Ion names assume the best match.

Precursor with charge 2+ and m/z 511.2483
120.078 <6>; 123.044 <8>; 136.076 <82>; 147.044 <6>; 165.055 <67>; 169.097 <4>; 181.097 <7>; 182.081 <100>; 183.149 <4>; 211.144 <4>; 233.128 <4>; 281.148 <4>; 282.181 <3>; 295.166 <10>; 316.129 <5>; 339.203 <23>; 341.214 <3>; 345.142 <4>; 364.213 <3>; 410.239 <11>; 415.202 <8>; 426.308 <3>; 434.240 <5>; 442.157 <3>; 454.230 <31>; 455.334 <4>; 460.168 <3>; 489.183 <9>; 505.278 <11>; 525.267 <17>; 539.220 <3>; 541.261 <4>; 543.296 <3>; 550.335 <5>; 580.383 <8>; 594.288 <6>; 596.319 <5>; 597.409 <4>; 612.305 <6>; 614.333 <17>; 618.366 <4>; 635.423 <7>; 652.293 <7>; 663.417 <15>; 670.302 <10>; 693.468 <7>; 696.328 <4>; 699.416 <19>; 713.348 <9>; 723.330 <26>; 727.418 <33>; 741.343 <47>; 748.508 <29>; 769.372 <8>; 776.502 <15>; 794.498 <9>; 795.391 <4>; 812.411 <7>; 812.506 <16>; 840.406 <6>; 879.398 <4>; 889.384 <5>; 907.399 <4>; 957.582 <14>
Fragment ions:
y_1 182.08
y_2 281.15
b_2 169.10
b_3 282.18
b_4 410.24
b_5 525.27
b_6 612.31
b_7 741.34
b_8 840.41
b_6-H2O 594.29
b_7-H2O 723.33
a_7 713.35
a_8 812.41
internal-PLQ 339.20
internal-PLQD 454.23
internal-QDSE 460.17
internal-PLQDS 541.26
internal-PLQDSE 670.30
immonium Y 136.08
Likeliest peptide: APLQDSEVY
Estimated probability: 0.98
Mods: none
Theoretical neutral mass: 1020.4764 Da
Error: +5.5 ppm
Bonds covered: 7 of 8
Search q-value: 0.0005
Protein: Coiled-coil domain-containing protein 32 (CCDC32, Q9BV29)
Residues whose order the peaks leave open: A1-P2
Further peaks fit a co-eluting peptide: M[Oxidation]PAVKAIIY (2+), giving y_2 295.17, b_4 415.20, b_5 543.30, b_6 614.33, b_7 727.42

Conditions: Material from Homo sapiens was analysed. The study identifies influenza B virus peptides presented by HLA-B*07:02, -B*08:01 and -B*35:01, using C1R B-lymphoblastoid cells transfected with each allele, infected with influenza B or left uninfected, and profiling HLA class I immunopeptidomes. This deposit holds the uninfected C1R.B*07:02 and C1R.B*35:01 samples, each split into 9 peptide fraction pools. Experimental condition: strain: C1R.B*35:01; material: B-lymphoblastoid cells; genotype: transfected with HLA-B*35:01; treatment: uninfected; extract: HLA class I peptides immunopurified with W6/32 antibody; fraction: pool 2. No protease was used to prepare these peptides. The peptides were measured on Q Exactive.